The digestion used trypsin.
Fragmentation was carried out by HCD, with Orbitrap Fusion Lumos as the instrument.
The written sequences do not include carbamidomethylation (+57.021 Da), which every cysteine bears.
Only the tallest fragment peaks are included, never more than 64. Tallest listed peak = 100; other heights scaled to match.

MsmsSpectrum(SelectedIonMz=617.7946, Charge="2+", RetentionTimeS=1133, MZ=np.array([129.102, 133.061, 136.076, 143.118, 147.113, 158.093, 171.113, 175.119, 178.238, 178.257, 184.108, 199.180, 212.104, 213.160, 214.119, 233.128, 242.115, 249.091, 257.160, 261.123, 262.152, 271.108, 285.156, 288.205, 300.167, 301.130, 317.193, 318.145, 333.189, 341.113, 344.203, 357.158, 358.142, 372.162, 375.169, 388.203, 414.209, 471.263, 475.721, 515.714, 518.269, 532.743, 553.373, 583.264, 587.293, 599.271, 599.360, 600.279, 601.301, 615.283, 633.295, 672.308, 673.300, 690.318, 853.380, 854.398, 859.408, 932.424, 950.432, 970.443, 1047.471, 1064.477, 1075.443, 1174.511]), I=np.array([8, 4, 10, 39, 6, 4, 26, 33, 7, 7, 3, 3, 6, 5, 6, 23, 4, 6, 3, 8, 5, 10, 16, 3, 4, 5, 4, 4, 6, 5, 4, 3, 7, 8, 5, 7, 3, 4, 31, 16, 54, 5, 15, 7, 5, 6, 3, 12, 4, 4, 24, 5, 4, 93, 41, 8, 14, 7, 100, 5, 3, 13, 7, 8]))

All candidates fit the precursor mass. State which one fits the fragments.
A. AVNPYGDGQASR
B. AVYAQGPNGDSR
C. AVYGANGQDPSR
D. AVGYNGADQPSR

Option: A; peptide: AVNPYGDGQASR. The matched b and y ions number 13 for A, 5 for B, 6 for C and 6 for D.

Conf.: firm, 99%
Fragment ions:
y1	175.119
y2	262.152
y3	333.189
y5	518.269
y6	633.295
y7	690.318
y8	853.380
y9	950.432
y9++	475.721
y10	1064.477
y10++	532.743
b2	171.113
b3	285.156
y1-NH3	158.093
y6-H2O	615.283
y7-H2O	672.308
y9-H2O	932.424
a2	143.118
a3	257.160
NP-CO internal	184.108
NP internal	212.104
VN internal	214.119
PY-CO internal	233.128
PY internal	261.123
PYG internal	318.145
NPY internal	375.169
imm. Y	136.076